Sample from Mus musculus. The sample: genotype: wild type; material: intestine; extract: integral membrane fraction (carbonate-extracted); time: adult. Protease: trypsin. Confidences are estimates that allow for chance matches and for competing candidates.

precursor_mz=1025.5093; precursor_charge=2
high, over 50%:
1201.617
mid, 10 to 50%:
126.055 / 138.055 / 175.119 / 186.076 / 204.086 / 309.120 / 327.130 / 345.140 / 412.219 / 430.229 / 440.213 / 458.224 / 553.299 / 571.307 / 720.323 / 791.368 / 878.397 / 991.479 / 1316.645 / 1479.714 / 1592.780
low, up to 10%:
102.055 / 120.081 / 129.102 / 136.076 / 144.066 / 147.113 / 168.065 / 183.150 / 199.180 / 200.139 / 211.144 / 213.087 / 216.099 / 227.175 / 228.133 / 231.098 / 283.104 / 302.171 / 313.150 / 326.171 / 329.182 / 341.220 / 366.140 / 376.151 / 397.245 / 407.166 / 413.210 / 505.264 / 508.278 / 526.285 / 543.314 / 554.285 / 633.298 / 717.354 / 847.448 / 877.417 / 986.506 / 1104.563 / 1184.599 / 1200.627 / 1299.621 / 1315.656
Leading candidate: ETNLLYDPLLSASSN[Deamidated]QQR
Confidence: 40%
Next best: ETNLLYDPLLSASSNQQ[Deamidated]R [35%]; ETNLLYDPLLSASSNQ[Deamidated]QR [25%]
Localization is not certain.
Species: Mus musculus | Measured neutral mass: 2049.004 Da
Annotation, assuming the first: 175.12: y1; 633.30: y5; 720.32: y6; 791.37: y7; 878.40: y8; 991.48: y9; 1104.56: y10; 1201.62: y11; 1316.65: y12; 1479.71: y13; 1592.78: y14; 231.10: b2; 345.14: b3; 458.22: b4; 571.31: b5; 1184.60: y11-NH3; 1299.62: y12-NH3; 213.09: b2-H2O; 327.13: b3-H2O; 440.21: b4-H2O; 553.30: b5-H2O; 554.29: b5-NH3; 102.06: a1; 430.23: a4; 543.31: a5; 183.15: int PL-CO; 199.18: int LL-CO; 200.14: int NL-CO; 211.14: int PL; 216.10: int TN; 227.18: int LL; 228.13: int NL; 326.17: int DPL; 329.18: int TNL; 341.22: int NLL; 376.15: int YDP; 505.26: int LLYD; 136.08: imm Y